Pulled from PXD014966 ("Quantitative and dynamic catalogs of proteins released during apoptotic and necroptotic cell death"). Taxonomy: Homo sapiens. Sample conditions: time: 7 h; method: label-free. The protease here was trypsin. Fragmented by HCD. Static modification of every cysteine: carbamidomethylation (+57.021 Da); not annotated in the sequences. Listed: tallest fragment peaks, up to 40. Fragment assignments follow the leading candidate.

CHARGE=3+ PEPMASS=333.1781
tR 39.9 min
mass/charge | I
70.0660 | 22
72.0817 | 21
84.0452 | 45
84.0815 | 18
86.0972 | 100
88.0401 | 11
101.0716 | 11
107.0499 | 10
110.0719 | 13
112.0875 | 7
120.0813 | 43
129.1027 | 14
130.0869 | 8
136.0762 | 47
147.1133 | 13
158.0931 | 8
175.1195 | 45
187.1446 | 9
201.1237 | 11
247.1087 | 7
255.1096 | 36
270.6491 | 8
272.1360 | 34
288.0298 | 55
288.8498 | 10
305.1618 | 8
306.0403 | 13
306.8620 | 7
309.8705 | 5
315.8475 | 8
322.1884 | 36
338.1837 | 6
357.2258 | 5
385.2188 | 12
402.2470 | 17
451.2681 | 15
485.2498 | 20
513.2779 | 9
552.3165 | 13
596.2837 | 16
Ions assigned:
175.1195	y1
322.1884	y2
485.2498	y3
272.1360	b2
385.2188	b3
513.2779	b4
158.0931	y1-17
305.1618	y2-17
596.2837	y4-17
255.1096	b2-17
88.0401	a1
357.2258	a3
84.0452	immonium Q-17
86.0972	immonium L/I
101.0716	immonium Q
112.0875	immonium R-17
120.0813	immonium F
136.0762	immonium Y
Possible peptides:
#1 DRLQYFR - 99%
PTMs: none
Elemental formula: C45H68N14O12
Precursor mass error: -1.6 ppm
Protein: Ras GTPase-activating-like protein IQGAP1 (IQGAP1, P46940)
Location: 827-833
Protein's organism: Homo sapiens